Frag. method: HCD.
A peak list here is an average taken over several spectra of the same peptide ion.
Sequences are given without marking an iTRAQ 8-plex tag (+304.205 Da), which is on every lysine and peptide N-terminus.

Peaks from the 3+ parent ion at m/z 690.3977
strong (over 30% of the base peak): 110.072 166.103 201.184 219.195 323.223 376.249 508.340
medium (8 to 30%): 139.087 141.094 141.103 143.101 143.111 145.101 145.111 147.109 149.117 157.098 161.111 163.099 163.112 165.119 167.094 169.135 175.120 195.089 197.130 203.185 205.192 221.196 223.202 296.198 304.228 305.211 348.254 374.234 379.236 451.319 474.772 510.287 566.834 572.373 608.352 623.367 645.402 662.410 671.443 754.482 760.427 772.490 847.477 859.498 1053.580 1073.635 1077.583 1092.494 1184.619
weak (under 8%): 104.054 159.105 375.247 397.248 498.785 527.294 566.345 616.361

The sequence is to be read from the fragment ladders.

At charge 3+, a precursor m/z of 690.3977 gives a neutral mass of 2068.171 Da.

y ions: C-terminus first, starting mass water plus a proton (19.018):
y1 451.319: +432.301 = K(+304.21)
y2 508.340: +57.021 = G
y3 645.402: +137.062 = H
y4 760.427: +115.025 = D
y5 859.498: +99.071 = V
y7 1053.580: +194.082 = perhaps G + H (order unknown)
y8 1184.619: +131.039 = M
Difference between MH+ and the last y ion: 884.56 = an open gap

b series, N-terminal end first, starting from the mass of a proton (1.007):
b1 376.249: +375.242 = A with the terminal +304.21
b3 572.373: +196.124 = perhaps P + V (order unknown)
b4 671.443: +99.070 = V
b5 772.490: +101.047 = T
b? 1073.635: +301.145 = an open gap

The complement of y 1184.619 lies 113.08 from b 772.490: L/I
The complement of y 1053.580 lies 57.03 from b 1073.635: G
The complement of y 859.498 lies 137.05 from b 1073.635: H

The steps fix A[196.124]VTLMGHVDHGK, where a mass stands for residues that they leave open. I and L are not distinguished.

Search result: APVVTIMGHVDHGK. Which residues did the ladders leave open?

- PV: calculated 196.121, observed 196.124
Calculated mass 2068.171 Da; observed 2068.171 Da.

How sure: 0.99
Assigned peaks:
376.249,b1
110.072,imm H
508.340,y2
645.402,y3
305.211,intact tag
451.319,y1
760.427,y4
572.373,b3
772.490,b5
1053.580,y7
847.477,y13²⁺
1073.635,b8
296.198,internal-PVV
1184.619,y8
859.498,y5
348.254,a1
671.443,b4
754.482,b5-H2O
104.054,imm M
397.248,internal-PVVT
527.294,y7²⁺
498.785,y6²⁺